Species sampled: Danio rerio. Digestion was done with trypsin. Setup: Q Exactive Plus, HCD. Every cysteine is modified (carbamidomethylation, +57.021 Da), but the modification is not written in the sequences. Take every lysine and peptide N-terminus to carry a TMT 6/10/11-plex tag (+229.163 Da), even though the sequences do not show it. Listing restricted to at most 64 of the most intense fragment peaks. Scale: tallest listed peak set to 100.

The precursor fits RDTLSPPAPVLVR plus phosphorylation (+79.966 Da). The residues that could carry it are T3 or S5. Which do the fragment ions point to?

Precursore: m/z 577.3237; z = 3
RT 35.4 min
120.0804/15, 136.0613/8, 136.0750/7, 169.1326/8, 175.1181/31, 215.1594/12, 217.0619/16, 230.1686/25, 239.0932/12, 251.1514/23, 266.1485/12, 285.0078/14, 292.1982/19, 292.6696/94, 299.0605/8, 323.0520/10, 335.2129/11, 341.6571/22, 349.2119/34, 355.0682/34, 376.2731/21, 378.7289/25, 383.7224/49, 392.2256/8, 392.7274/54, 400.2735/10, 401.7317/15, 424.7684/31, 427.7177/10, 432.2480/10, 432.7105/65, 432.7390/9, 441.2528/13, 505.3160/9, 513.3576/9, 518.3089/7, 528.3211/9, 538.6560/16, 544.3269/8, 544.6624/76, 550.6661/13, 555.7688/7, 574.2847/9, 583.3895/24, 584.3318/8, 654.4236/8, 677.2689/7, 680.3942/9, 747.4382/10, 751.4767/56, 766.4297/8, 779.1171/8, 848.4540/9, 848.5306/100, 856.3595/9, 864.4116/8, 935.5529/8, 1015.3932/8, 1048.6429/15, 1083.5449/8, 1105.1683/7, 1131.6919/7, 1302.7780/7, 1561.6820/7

Position of the modification: T3. Written out: RDT[Phospho]LSPPAPVLVR. T3 fits b3++ at 341.6571, y9 at 935.5529 and y10 at 1048.6429; the alternative, S5, fails to.

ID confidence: 0.99
Fragment annotation:
- y8, 848.5306
- b3-H3PO4++, 292.6696
- precursor-H3PO4+++, 544.6624
- b5-H2O++, 432.7105
- y7, 751.4767
- b5-H3PO4++, 392.7274
- b4-H3PO4++, 349.2119
- y1, 175.1181
- y8++, 424.7684
- intact tag, 230.1686
- y5, 583.3895
- b2++, 251.1514
- b3++, 341.6571
- y5++, 292.1982
- y10, 1048.6429
- b6-H3PO4++, 441.2528
- internal-PPA, 266.1485
- b8++, 574.2847
- b3-H3PO4, 584.3318
- b5-H2O, 864.4116
- y9, 935.5529
- y6, 654.4236